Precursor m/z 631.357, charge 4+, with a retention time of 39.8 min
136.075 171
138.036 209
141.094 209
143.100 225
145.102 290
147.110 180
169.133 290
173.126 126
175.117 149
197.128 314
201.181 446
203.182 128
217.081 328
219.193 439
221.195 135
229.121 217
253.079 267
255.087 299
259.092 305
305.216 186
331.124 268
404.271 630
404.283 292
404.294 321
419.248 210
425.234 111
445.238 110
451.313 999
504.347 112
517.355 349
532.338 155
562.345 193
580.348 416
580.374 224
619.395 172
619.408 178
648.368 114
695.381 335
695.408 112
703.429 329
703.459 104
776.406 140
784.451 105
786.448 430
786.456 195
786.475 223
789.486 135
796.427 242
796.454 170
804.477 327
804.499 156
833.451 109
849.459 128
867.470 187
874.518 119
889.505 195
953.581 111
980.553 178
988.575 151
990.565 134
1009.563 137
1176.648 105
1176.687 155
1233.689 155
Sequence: [iTRAQ8plex]-VLDATVSENLPVLATDEK[iTRAQ8plex]
Confidence in the match: secure
Elemental formula: C97[13C]14H188N26[15N]2O37
Monoisotopic mass: 2521.4101 Da
Matched intensity: 28%
Bond coverage: 10 of 17
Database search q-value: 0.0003
Neutral mass: 2521.399 Da
Order not shown by the fragments: L2-A4, V6-S7, E8-L10, P11-V12, D16-E17
Peak identities: 451.31 (y1), 695.38 (y3), 703.43 (b4), 804.48 (b5), 404.28 (b1), 331.12 (internal-SEN), 796.43 (y4), 786.48 (b5-18), 562.35 (y2-18), 867.47 (y5), 980.55 (y6), 1176.69 (y8), 990.57 (b7), 849.46 (y5-18), 425.23 (y5-18^2)

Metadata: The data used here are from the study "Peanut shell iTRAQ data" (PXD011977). The sample derives from Arachis hypogaea. The sample: run type: fraction series; material: shell; extract: high-pH reversed-phase peptide fraction; itraq channels: mixed treatment conditions. Proteins were digested with trypsin. The spectra were recorded on TripleTOF 5600.